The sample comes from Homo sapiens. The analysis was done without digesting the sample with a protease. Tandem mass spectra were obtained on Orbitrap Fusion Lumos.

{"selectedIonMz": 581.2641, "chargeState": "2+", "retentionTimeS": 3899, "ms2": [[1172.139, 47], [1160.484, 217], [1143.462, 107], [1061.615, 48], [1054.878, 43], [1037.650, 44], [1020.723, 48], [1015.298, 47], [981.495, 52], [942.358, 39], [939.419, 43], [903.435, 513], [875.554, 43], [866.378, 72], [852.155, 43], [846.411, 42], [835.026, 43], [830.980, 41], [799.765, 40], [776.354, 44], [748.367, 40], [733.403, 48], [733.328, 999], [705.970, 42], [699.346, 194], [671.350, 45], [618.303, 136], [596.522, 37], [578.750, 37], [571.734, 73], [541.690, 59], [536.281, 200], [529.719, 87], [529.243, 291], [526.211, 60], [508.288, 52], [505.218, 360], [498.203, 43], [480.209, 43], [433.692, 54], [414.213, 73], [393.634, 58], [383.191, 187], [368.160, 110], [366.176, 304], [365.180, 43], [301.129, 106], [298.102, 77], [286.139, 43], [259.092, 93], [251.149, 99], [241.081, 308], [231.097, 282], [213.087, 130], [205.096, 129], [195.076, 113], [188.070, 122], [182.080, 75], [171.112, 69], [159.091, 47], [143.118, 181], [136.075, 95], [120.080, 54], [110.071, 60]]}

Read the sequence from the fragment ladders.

The precursor at m/z 581.2641, charge 2+, has a neutral mass of 1160.514 Da.

From a start of water plus a proton (19.018), the y ions read from the C-terminal end:
y1 205.096: +186.078 = W
y2 368.160: +163.064 = Y
y3 505.218: +137.058 = H
y4 618.303: +113.085 = L/I
y5 733.328: +115.025 = D
y6 846.411: +113.083 = L/I
y7 903.435: +57.024 = G
MH+ minus the last y ion: 258.09 = a mass that would fit E + E

Sequence with mass gaps: [258.09]GLDLHYW. Any L could be I.

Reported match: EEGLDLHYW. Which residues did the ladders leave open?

258.09: EE, 258.085 by calculation
Calculated mass 1160.514 Da; observed 1160.514 Da.

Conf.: firm, 99%
Annotation: [(110.071, "Imm-H"), (136.075, "Imm-Y"), (143.118, "int GL-CO"), (159.091, "Imm-W"), (171.112, "int GL"), (205.096, "y1"), (231.097, "a2"), (241.081, "b2-H2O"), (251.149, "int LH"), (259.092, "b2"), (286.139, "int GLD"), (298.102, "b3-H2O"), (301.129, "int HY"), (366.176, "int DLH"), (368.160, "y2"), (414.213, "int LHY"), (505.218, "y3"), (526.211, "b5-H2O"), (529.243, "int DLHY"), (618.303, "y4"), (733.328, "y5"), (776.354, "b7-H2O"), (846.411, "y6"), (903.435, "y7"), (939.419, "b8-H2O")]